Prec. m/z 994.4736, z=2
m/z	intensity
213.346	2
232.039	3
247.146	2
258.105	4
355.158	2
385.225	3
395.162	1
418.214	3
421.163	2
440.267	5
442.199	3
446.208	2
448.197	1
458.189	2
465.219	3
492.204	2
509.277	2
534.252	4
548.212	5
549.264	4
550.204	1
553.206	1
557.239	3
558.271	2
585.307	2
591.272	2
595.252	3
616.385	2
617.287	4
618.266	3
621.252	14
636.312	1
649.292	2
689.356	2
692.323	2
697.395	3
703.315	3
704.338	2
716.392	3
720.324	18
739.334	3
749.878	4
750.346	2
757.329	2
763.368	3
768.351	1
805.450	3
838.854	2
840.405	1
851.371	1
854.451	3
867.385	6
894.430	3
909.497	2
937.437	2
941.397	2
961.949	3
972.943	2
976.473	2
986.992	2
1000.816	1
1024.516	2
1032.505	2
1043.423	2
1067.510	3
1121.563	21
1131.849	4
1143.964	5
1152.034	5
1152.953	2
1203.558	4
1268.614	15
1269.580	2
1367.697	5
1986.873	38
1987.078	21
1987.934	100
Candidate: GEAYAEVFPDPDGISGHVK
Estimated probability: 99%
Runners-up: none close
Monoisotopic mass: 1986.9323 Da
Error: +0.2 ppm
Explained intensity: 49%
Cleavages seen: 9 of 18
From protein: Polyketide cyclase/lipid transport protein (CCNA_02117, A0A0H3CB55)
Location: 41-59
Species: Caulobacter vibrioides
Neutral mass: 1986.933 Da
Order taken from the database: G1-A3, D10-D12, G13-S15, G16-K19
Explained peaks: precursor = 1987.934 | y11 = 1121.563 | b7 = 720.324 | y12 = 1268.614 | b6 = 621.252 | b8 = 867.385 | y13 = 1367.697 | y4 = 440.267 | b3 = 258.105 | y7 = 697.395 | y5-H2O = 509.277 | b4 = 421.163 | a7 = 692.323 | y10 = 1024.516 | b5 = 492.204

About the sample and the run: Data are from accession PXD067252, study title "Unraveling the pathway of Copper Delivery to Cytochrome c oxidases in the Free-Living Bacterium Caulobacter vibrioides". The biological material was derived from Caulobacter vibrioides NA1000. Recorded for this sample: strain: NA1000; material: whole cells. Protein cleavage by trypsin. The instrument in this experiment was timsTOF Pro.